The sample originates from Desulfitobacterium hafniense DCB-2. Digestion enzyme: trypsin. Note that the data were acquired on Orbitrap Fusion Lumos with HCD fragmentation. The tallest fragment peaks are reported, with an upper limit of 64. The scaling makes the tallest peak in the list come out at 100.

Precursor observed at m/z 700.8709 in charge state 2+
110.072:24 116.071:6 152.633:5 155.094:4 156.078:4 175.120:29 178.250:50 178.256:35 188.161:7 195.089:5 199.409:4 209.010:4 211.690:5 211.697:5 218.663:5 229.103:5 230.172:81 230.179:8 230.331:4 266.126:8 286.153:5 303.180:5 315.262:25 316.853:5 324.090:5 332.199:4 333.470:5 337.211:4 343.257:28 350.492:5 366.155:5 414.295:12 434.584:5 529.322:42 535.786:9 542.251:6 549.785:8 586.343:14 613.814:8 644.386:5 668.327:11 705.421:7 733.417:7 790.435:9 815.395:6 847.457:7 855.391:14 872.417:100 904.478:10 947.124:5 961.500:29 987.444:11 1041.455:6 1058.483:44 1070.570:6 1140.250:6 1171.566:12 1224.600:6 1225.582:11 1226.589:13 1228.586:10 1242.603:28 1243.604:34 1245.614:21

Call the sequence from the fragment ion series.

Precursor (2+) at m/z 700.8709: neutral mass 1399.727 Da.

Starting from water plus a proton (19.018), the y series reads from the C-terminus:
y1 175.120: +156.102 = R
y2 303.180: +128.060 = Q
y 668.327: +365.147 = a gap that this step does not resolve
y 815.395: +147.068 = F
y 872.417: +57.022 = G
y 987.444: +115.027 = D
y 1058.483: +71.039 = A
Delta mass, final y ion to intact peptide (MH+): 342.25 = L/I with the terminal +229.16

For the b series, read from the N-terminus and start from a proton (1.007):
b1 343.257: +342.250 = L/I with the terminal +229.16
b2 414.295: +71.038 = A
b3 529.322: +115.027 = D
b4 586.343: +57.021 = G
b5 733.417: +147.074 = F
b6 790.435: +57.018 = G
b7 847.457: +57.022 = G
b8 904.478: +57.021 = G
b9 961.500: +57.022 = G
Delta mass, final b ion to full peptide (MH+ minus water): 421.22 = a gap that this step does not resolve

The complement of y 303.180 lies 137.06 from b 961.500: H

Matched peptide: [+229.1629]-IADGFGGGGHQR. Calculated mass: 1399.716 Da. The steps do not tell L from I, so the letters chosen there are not shown by the ladders.

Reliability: confident, 99%
Labelled peaks: 175.120 (y1), 303.180 (y2), 668.327 (y7), 815.395 (y8), 872.417 (y9), 987.444 (y10), 1058.483 (y11), 343.257 (b1), 414.295 (b2), 529.322 (b3), 586.343 (b4), 733.417 (b5), 790.435 (b6), 847.457 (b7), 904.478 (b8), 961.500 (b9), 549.785 (b10++), 613.814 (b11++), 286.153 (y2-NH3), 855.391 (y9-NH3), 1041.455 (y11-NH3), 315.262 (a1), 705.421 (a5), 195.089 (int GH), 266.126 (int HQ), 110.072 (H immonium), 230.172 (whole tag)